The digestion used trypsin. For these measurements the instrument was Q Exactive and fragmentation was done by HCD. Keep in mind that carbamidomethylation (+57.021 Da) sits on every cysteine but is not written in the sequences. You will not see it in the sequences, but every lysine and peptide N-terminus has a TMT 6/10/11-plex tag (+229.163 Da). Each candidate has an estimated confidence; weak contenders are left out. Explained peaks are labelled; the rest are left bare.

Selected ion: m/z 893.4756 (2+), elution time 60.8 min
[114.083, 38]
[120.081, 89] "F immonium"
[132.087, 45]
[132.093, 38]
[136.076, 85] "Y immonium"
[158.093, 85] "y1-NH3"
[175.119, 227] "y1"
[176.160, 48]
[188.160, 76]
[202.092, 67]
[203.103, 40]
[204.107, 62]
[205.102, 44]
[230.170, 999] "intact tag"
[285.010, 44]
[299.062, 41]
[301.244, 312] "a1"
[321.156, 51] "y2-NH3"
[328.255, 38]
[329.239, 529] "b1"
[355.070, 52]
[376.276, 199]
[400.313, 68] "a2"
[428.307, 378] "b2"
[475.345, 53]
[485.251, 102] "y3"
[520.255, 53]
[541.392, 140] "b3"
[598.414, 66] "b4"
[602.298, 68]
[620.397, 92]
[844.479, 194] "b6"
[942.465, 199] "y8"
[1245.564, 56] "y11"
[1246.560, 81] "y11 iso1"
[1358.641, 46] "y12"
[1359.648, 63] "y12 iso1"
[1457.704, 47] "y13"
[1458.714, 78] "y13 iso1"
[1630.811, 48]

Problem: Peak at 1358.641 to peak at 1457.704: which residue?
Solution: The separation is 99.063, consistent with valine (V) at residue mass 99.068.

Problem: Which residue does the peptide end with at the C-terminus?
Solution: Arginine [R].

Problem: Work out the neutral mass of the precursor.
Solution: The value is 1784.937 Da, the product of (m/z − 1.00728) and 2.

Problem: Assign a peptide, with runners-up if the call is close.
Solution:
* VVIGMDVAASEFYR (prob. 0.99)

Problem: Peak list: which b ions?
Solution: b1, b2, b3, b4 and b6.

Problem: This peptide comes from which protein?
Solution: Alpha-enolase (Eno1, P17182), residues 240 to 253 (shared; other genes: 1).

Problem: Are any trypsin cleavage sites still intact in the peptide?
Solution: Zero missed sites.